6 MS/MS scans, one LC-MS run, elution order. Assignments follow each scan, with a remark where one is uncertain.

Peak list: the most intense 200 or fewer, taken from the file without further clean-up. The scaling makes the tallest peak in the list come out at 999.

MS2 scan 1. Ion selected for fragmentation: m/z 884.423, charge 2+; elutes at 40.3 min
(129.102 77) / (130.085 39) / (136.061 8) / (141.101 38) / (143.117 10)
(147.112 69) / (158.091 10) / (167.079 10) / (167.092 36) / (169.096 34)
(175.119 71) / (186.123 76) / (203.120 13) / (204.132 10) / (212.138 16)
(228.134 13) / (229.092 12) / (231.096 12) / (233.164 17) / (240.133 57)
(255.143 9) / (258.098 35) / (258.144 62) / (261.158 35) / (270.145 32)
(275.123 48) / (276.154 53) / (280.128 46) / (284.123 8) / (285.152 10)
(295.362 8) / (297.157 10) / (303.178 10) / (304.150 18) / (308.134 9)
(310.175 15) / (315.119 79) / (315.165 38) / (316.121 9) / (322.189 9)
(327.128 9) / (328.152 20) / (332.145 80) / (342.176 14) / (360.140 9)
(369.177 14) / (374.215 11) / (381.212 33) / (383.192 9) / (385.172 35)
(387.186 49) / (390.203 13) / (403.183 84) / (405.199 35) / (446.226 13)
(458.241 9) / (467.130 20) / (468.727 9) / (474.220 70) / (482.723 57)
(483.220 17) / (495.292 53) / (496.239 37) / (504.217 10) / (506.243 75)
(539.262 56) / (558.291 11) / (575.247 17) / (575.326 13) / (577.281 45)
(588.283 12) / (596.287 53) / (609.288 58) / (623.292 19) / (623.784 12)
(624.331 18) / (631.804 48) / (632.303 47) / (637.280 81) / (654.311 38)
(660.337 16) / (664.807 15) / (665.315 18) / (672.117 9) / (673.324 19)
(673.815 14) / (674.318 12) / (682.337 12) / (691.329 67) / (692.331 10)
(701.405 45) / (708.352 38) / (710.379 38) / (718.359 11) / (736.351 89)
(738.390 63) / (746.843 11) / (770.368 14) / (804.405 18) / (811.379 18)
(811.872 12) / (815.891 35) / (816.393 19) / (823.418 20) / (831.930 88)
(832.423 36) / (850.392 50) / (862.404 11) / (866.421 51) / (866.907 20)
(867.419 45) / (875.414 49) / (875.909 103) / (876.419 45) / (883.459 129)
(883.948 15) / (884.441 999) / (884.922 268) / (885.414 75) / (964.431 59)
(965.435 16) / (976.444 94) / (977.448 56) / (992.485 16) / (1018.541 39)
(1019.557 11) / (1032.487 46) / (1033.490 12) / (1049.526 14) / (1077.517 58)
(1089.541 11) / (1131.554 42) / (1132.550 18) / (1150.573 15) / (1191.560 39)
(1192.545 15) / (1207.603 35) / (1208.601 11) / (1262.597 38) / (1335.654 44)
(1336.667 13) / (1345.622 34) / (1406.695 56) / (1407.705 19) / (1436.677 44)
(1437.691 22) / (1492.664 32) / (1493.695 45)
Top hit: HH[+57.0215]AAYVNNLNATEEK - 0.65
Observed mass: 1766.831 Da
Annotation:
mz,ion
129.102,y1-18
130.085,y1-17
147.112,y1
228.134,internal NL
229.092,internal NN
231.096,internal TE
258.144,y2-18
276.154,y2
304.150,a2
332.145,b2
342.176,internal NNL
360.140,internal TEE
385.172,b3-18
387.186,y3-18
403.183,b3
405.199,y3
446.226,a4
474.220,b4
482.723,b8^2
483.220,b8^2 iso1
506.243,y4
539.262,b9^2
577.281,y5
596.287,b10^2
609.288,a5
623.292,b11-17^2
631.804,b11^2
632.303,b11^2 iso1
637.280,b5
673.815,b12-17^2
674.318,b12-17^2 iso1
682.337,b12^2
691.329,y6
692.331,y6 iso1
708.352,a6
736.351,b6
746.843,b13^2
804.405,y7
811.379,b14^2
815.891,y14^2
816.393,y14^2 iso1
850.392,b7
875.414,precursor-18^2
875.909,precursor-17^2
964.431,b8
965.435,b8 iso1
1032.487,y9
1033.490,y9 iso1
1049.526,a9
1077.517,b9
1131.554,y10
1132.550,y10 iso1
1191.560,b10
1262.597,b11
1345.622,b12-18
1436.677,y13
1437.691,y13 iso1
1492.664,b13

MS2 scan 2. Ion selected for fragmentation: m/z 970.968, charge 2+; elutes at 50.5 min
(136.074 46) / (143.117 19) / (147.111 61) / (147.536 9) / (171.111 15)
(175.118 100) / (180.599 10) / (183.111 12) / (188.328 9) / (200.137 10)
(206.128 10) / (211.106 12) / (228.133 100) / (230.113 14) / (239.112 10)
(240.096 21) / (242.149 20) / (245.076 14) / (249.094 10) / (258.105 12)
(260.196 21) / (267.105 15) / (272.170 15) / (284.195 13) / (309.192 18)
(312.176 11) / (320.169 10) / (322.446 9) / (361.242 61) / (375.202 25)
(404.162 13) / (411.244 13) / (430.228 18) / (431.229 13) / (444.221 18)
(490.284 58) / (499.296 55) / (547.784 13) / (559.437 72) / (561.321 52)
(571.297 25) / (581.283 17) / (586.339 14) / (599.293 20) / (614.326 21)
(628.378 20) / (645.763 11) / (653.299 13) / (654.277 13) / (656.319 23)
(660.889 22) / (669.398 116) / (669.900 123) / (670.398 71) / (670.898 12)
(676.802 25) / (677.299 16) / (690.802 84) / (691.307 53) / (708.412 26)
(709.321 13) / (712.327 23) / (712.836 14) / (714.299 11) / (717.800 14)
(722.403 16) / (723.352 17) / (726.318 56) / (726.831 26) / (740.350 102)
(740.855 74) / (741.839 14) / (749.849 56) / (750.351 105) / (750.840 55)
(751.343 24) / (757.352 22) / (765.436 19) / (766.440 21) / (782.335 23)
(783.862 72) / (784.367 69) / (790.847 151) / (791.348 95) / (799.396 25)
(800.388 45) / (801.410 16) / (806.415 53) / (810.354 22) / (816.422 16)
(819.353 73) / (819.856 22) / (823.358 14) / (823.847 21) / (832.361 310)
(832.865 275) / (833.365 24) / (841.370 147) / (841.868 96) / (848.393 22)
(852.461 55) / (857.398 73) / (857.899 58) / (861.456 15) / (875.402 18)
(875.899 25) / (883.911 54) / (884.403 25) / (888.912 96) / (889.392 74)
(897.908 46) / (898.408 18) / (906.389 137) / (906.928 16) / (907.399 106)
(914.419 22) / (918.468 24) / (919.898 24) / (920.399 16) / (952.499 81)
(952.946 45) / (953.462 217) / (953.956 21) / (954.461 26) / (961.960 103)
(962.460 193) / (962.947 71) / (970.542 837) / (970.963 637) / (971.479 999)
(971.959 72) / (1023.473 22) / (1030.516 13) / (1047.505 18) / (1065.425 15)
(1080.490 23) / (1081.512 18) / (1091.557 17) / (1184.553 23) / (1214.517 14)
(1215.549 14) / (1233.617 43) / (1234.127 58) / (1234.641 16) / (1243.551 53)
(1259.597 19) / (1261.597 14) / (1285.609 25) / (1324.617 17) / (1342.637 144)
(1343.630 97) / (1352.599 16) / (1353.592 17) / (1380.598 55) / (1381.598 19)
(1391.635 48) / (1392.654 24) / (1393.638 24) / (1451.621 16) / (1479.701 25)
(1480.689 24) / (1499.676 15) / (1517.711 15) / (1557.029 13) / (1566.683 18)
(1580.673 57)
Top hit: LNFSHGTHEYH[+57.0215]AETIK - 0.45 / LNFSHGTHE[+57.0215]YHAETIK - 0.20 / LNFSHGTH[+57.0215]EYHAETIK - 0.05
These differ only in where the modification sits.
Observed mass: 1939.921 Da
Annotation, taking the likeliest candidate:
mz,ion
136.074,Imm-Y
147.111,y1
200.137,a2
211.106,b2-17
228.133,b2
239.112,internal TH
260.196,y2
267.105,internal HE
361.242,y3
375.202,b3
444.221,b4-18
490.284,y4
561.321,y5
571.297,a5
581.283,b5-18
599.293,b5
656.319,b6
690.802,b11^2
691.307,b11^2 iso1
717.800,b12-17^2
726.318,b12^2
740.350,y12^2
740.855,y12^2 iso1
757.352,b7
782.335,b13-17^2
783.862,y13^2
784.367,y13^2 iso1
790.847,b13^2
791.348,b13^2 iso1
832.361,b14-18^2
832.865,b14-18^2 iso1
833.365,b14-18^2 iso2
841.370,b14^2
841.868,b14^2 iso1
848.393,y14-18^2
857.398,y14^2
857.899,y14^2 iso1
888.912,b15-18^2
889.392,b15-17^2
897.908,b15^2
898.408,b15^2 iso1
914.419,y15^2
918.468,y7
961.960,precursor-18^2
962.460,precursor-17^2
970.963,precursor^2
1023.473,b9
1047.505,y8
1184.553,y9
1285.609,y10
1324.617,y11-18
1342.637,y11
1343.630,y11 iso1
1352.599,a11
1353.592,a11 iso1
1380.598,b11
1381.598,b11 iso1
1451.621,b12
1479.701,y12
1580.673,b13

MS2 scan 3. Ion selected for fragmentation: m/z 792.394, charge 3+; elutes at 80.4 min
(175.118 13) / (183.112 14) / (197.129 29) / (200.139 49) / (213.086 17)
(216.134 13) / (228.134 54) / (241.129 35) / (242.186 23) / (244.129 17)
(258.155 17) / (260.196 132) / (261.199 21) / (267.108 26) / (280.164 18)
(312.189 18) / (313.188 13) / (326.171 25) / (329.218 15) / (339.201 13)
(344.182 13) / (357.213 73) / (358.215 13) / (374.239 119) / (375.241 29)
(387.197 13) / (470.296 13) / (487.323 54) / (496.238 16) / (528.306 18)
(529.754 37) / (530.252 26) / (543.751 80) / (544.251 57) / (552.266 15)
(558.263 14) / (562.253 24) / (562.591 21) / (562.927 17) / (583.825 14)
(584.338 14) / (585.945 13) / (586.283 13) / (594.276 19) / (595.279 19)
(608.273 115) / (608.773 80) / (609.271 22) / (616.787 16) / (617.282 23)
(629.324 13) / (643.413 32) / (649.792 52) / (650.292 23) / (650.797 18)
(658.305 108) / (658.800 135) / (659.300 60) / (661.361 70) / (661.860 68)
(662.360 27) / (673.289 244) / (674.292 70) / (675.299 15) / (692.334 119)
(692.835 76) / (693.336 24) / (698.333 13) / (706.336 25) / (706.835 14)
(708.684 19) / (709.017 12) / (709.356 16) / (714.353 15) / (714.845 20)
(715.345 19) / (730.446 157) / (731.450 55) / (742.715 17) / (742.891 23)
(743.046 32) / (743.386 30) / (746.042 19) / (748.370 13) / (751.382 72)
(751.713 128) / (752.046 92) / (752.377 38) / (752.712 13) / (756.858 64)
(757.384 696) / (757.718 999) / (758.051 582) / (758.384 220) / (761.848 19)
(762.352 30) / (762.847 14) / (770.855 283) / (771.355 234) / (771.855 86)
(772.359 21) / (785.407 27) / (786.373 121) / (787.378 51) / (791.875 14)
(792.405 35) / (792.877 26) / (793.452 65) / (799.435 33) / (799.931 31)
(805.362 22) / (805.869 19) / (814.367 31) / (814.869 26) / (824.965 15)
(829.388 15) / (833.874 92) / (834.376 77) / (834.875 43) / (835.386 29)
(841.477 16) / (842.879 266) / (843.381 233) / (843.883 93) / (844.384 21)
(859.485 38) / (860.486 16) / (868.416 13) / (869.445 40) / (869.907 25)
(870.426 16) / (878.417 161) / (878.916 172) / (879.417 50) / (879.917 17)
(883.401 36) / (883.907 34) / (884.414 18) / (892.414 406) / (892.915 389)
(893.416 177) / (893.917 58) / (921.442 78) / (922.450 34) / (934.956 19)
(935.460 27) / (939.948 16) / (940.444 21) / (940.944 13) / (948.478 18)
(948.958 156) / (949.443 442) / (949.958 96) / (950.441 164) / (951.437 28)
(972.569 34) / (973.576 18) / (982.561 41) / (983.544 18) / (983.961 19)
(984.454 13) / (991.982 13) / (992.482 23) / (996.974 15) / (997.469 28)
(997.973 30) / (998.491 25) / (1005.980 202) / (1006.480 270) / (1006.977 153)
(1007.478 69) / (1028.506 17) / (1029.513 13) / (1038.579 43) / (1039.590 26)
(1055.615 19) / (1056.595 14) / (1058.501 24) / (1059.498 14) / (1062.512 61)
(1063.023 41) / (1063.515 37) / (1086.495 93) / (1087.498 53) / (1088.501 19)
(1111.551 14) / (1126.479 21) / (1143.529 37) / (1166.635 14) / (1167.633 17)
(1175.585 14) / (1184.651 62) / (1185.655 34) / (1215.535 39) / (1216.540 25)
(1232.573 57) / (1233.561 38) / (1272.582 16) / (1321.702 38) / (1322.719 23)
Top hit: not identified
Observed mass: 2374.160 Da

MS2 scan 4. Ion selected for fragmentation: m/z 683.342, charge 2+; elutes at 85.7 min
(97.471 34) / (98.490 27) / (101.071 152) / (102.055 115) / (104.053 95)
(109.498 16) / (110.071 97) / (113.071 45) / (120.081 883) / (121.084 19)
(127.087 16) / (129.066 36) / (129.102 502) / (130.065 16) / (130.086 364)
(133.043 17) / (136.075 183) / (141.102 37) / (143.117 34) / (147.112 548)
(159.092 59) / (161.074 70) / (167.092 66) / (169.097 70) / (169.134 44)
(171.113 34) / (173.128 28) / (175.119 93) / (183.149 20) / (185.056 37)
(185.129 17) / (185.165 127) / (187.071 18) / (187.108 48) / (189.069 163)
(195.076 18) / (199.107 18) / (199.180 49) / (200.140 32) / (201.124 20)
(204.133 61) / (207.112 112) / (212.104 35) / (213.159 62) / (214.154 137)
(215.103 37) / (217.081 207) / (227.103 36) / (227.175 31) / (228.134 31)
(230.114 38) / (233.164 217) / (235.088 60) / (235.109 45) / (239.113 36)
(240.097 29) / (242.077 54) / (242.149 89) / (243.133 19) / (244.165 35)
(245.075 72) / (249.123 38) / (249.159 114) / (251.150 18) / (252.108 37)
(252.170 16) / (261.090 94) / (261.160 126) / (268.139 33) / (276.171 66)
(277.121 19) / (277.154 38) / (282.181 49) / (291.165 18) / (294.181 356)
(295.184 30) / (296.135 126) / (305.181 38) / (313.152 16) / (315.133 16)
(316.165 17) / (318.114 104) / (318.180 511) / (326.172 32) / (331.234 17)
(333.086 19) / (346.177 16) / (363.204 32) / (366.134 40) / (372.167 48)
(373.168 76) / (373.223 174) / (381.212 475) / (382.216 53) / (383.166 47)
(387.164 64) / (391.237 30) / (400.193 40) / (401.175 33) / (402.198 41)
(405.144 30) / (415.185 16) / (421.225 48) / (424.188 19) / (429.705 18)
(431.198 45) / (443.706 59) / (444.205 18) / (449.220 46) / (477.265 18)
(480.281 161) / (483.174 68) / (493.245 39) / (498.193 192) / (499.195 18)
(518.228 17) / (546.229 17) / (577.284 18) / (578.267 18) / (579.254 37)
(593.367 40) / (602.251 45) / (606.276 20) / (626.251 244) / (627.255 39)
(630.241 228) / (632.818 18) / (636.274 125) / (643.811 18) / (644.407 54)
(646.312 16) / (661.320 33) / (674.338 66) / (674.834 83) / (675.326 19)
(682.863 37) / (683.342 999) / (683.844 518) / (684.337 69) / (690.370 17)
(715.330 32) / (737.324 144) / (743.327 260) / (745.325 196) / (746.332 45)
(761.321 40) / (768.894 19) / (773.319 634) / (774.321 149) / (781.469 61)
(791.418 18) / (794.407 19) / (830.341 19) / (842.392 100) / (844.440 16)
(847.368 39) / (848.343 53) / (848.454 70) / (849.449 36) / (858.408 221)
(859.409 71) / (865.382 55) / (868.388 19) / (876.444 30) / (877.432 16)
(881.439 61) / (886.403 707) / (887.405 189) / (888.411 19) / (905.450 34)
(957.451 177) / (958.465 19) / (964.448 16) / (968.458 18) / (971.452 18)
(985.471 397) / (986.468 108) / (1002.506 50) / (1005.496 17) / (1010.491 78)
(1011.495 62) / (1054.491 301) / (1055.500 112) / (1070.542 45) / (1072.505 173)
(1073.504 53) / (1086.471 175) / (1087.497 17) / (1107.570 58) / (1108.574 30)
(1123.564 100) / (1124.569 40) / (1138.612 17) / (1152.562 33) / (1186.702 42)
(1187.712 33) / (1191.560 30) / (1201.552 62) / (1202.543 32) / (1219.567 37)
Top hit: TH[+57.0215]SDQFLVSFK - 0.65 / [+57.0215]-THSDQFLVSFK - 0.10
These differ only in where the modification sits.
Observed mass: 1364.669 Da
Annotation, taking the likeliest candidate:
mz,ion
101.071,Imm-Q
110.071,Imm-H
120.081,Imm-F
121.084,Imm-F iso1
129.102,y1-18
130.086,y1-17
147.112,y1
169.097,internal VS-18
185.165,internal LV-28
187.108,internal VS
207.112,internal SF-28
213.159,internal LV
233.164,internal FL-28
235.109,internal SF
261.160,internal FL
268.139,a2
276.171,y2-18
277.154,y2-17
294.181,y2
295.184,y2 iso1
296.135,b2
363.204,y3-18
381.212,y3
382.216,y3 iso1
383.166,b3
387.164,b6^2
443.706,b7^2
444.205,b7^2 iso1
480.281,y4
493.245,b8^2
498.193,b4
499.195,b4 iso1
593.367,y5
626.251,b5
627.255,b5 iso1
632.818,y10^2
674.338,precursor-18^2
674.834,precursor-17^2
683.342,precursor^2
683.844,precursor^2 iso1
745.325,a6
746.332,a6 iso1
773.319,b6
774.321,b6 iso1
858.408,a7
859.409,a7 iso1
868.388,b7-18
886.403,b7
887.405,b7 iso1
888.411,b7 iso2
985.471,b8
986.468,b8 iso1
1054.491,b9-18
1055.500,b9-18 iso1
1070.542,y9
1072.505,b9
1073.504,b9 iso1
1201.552,b10-18
1219.567,b10

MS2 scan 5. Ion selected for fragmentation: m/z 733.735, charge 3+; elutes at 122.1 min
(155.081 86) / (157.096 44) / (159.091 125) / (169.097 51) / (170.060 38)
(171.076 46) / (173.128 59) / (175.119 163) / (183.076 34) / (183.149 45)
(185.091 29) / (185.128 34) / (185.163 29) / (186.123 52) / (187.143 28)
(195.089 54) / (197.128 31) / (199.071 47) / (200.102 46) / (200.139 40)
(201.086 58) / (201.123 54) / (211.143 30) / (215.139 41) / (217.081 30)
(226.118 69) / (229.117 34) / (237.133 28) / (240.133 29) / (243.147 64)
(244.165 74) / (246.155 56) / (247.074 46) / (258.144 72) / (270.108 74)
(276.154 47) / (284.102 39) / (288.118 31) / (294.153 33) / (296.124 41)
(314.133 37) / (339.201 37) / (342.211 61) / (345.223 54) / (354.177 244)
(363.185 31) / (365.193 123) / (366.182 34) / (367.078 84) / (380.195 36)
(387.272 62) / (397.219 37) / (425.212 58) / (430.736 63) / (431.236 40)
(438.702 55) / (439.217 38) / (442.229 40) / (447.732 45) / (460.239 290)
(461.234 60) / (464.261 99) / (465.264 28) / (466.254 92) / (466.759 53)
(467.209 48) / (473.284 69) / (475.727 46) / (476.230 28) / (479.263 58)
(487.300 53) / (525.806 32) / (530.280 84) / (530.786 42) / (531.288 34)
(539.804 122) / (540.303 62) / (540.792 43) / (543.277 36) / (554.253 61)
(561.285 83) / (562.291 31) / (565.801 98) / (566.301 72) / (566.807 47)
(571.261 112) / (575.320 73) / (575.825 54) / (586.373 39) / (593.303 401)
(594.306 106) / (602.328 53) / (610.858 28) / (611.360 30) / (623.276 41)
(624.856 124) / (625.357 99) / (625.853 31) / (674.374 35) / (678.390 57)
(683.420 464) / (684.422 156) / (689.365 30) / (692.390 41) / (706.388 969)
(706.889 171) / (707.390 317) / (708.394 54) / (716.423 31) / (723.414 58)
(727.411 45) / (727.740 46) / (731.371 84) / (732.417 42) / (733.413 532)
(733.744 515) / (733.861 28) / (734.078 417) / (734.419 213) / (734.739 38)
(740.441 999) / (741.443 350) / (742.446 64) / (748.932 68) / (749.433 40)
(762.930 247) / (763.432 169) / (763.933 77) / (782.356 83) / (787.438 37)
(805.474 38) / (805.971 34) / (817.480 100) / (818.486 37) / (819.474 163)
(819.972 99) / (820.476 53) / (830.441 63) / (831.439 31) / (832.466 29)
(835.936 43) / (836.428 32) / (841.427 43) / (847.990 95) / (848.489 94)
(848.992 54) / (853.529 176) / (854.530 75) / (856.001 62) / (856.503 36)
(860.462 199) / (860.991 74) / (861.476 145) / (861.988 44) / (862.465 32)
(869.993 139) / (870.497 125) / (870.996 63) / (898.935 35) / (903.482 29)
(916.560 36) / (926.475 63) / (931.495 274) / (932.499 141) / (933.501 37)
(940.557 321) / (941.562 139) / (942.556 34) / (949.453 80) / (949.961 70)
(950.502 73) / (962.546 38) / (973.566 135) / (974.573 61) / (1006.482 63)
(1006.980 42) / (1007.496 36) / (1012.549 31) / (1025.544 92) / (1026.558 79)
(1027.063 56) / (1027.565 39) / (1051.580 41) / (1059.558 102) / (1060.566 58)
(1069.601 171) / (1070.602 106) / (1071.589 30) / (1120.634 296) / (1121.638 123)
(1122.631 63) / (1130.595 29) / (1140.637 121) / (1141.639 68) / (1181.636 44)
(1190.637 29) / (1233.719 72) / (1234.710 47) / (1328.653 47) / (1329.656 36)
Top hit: [+57.0215]-GIHVEIPGAQAESLGPLQVAR - 0.45 / GIH[+57.0215]VEIPGAQAESLGPLQVAR - 0.30
These differ only in where the modification sits.
Observed mass: 2198.183 Da
Annotation, taking the likeliest candidate:
mz,ion
155.081,internal PG
173.128,internal SL-28
175.119,y1
183.076,internal AE-18
183.149,internal IP-28
199.071,internal ES-18
200.102,internal AQ
200.139,a2
201.086,internal AE
201.123,internal SL
211.143,internal IP
217.081,internal ES
226.118,internal PGA
229.117,internal VE
237.133,internal HV
240.133,internal SLG-18
246.155,y2
258.144,internal SLG
270.108,internal AES-18
288.118,internal AES
339.201,internal PLQ
342.211,y6^2
345.223,y3
354.177,internal PGAQ
365.193,b3
425.212,internal PGAQA
430.736,b8^2
431.236,b8^2 iso1
464.261,b4
465.264,b4 iso1
466.254,b9^2
466.759,b9^2 iso1
473.284,y4
479.263,internal IHVE
530.280,b10^2
530.786,b10^2 iso1
531.288,b10^2 iso2
554.253,internal PGAQAE
565.801,b11^2
566.301,b11^2 iso1
566.807,b11^2 iso2
586.373,y5
593.303,b5
594.306,b5 iso1
678.390,a6
683.420,y6
684.422,y6 iso1
706.388,b6
707.390,b6 iso1
708.394,b6 iso2
723.414,y7-17
740.441,y7
741.443,y7 iso1
742.446,y7 iso2
832.466,a8
853.529,y8
854.530,y8 iso1
860.462,b8
931.495,b9
932.499,b9 iso1
933.501,b9 iso2
940.557,y9
941.562,y9 iso1
1051.580,y10-18
1059.558,b10
1060.566,b10 iso1
1069.601,y10
1070.602,y10 iso1
1130.595,b11
1140.637,y11
1141.639,y11 iso1
1328.653,b13-18
1329.656,b13-18 iso1

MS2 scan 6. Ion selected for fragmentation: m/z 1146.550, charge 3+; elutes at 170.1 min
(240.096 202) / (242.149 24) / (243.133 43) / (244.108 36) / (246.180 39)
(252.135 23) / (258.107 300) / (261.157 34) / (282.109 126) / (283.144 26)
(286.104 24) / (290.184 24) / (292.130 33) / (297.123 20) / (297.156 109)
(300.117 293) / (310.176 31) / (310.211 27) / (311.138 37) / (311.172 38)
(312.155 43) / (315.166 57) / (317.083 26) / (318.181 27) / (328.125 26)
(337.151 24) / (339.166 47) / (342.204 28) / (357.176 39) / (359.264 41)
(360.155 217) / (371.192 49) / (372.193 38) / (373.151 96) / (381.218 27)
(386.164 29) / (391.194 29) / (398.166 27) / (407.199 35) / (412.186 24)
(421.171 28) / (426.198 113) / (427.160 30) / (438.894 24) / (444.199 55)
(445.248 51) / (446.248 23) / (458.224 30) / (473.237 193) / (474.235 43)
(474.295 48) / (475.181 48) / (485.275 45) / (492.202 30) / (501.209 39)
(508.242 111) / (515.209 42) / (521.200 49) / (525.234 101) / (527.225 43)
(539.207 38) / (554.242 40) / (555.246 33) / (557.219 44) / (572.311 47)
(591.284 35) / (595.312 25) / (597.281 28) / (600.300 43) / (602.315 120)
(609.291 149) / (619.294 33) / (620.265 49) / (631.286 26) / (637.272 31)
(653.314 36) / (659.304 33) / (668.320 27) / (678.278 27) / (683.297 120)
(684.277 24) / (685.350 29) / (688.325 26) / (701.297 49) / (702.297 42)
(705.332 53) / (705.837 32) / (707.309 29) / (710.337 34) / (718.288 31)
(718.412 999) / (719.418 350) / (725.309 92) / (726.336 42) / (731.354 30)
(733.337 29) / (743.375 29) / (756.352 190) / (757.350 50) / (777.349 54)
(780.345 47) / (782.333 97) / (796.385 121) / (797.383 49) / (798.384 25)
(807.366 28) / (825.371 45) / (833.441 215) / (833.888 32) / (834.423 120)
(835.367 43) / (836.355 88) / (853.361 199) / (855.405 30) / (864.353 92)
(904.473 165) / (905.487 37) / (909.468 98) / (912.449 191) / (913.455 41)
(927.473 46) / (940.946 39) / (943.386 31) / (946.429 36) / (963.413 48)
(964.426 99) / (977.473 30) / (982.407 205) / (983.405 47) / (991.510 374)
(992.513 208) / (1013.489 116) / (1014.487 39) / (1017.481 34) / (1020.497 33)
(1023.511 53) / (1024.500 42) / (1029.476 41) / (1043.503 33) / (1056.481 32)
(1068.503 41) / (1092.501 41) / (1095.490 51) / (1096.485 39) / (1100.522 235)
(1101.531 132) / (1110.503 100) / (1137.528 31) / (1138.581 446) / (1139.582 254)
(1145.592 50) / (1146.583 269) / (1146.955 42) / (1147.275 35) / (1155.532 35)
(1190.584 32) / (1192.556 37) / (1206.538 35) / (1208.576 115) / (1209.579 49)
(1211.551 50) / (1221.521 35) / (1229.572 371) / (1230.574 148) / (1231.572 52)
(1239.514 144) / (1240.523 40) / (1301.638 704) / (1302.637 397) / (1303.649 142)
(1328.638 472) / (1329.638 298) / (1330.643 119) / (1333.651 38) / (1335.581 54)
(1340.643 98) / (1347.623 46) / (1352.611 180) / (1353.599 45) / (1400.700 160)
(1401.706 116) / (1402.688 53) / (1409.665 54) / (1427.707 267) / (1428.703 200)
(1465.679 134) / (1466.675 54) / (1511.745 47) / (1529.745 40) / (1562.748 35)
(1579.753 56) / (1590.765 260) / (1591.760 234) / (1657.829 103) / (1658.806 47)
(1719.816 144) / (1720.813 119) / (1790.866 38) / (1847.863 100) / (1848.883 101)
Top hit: EQPSDPQAEQELINSIEQ[+0.9840]VYFSADPFDIVK - 0.55 / EQPSDPQAEQELINSIEQVYFSADPFDIVK isolated at M+1 - 0.30 / EQPSDPQAEQELIN[+0.9840]SIEQVYFSADPFDIVK - 0.05
From protein: Syndetin (Vps50, Q8CI71)
Location: 42-71
Observed mass: 3436.628 Da
Annotation, taking the likeliest candidate:
mz,ion
240.096,b2-18
243.133,internal EL
246.180,y2
258.107,b2
282.109,internal PSD-18
283.144,internal YF-28
297.156,internal PQA
300.117,internal PSD
311.138,internal YF
315.166,internal INS
337.151,b3-18
359.264,y3
360.155,internal DPF
371.192,internal QEL
421.171,internal FSAD
426.198,internal PQAE
473.237,internal PFDI
474.295,y4
475.181,internal DPFD
539.207,b5-18
557.219,b5
572.311,internal PFDIV
683.297,internal PQAEQE
718.412,y6
719.418,y6 iso1
782.333,b7
825.371,a8
833.441,y7
835.367,b8-18
836.355,b8-17
853.361,b8
904.473,y8
982.407,b9
983.405,b9 iso1
991.510,y9
992.513,y9 iso1
1043.503,y18^2
1138.581,y10
1139.582,y10 iso1
1221.521,b11-18
1239.514,b11
1240.523,b11 iso1
1301.638,y11
1302.637,y11 iso1
1303.649,y11 iso2
1328.638,y23^2
1335.581,b12-17
1352.611,b12
1400.700,y12
1401.706,y12 iso1
1465.679,b13
1466.675,b13 iso1
1511.745,y13-18
1529.745,y13
1590.765,y28^2
1658.806,y14

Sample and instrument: Derived from Mus musculus. Conditions of this sample: genotype: wild type. The protease used was trypsin. Spectra from Q Exactive Plus, fragmentation method HCD.